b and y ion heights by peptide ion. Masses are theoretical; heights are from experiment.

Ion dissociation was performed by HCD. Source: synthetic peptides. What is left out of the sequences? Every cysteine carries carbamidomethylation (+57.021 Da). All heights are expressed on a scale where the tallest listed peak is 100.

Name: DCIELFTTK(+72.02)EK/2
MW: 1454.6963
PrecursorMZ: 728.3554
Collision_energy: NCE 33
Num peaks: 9
147.113 71 y1
276.155 21 y2
476.271 28 y3
577.319 33 y4
678.367 69 y5
825.435 100 y6
938.519 76 y7
1067.562 89 y8
1180.646 53 y9

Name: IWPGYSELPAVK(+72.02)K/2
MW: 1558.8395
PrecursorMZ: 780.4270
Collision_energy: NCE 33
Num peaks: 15
147.113 12 y1
300.171 21 b2
347.229 37 y2
446.297 13 y3
517.334 5 y4
614.387 100 y5
630.845 41 y11^2
723.885 3 y12^2
727.471 20 y6
856.514 11 y7
943.546 27 y8
1106.609 16 y9
1114.557 6 b10
1163.631 27 y10
1260.683 45 y11

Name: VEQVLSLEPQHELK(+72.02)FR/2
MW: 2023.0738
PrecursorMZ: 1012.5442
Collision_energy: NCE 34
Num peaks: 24
175.119 14 y1
229.118 18 b2
322.187 5 y2
357.177 69 b3
456.245 18 b4
522.303 5 y3
563.804 8 y8^2
569.329 5 b5
635.388 10 y4
656.361 4 b6
728.383 4 y11^2
764.430 7 y5
784.925 5 y12^2
834.459 1 y13^2
898.488 3 b8
898.489 3 y14^2
901.489 9 y6
1029.548 3 y7
1126.600 100 y8
1255.643 33 y9
1368.727 22 y10
1455.759 46 y11
1568.843 27 y12
1667.911 6 y13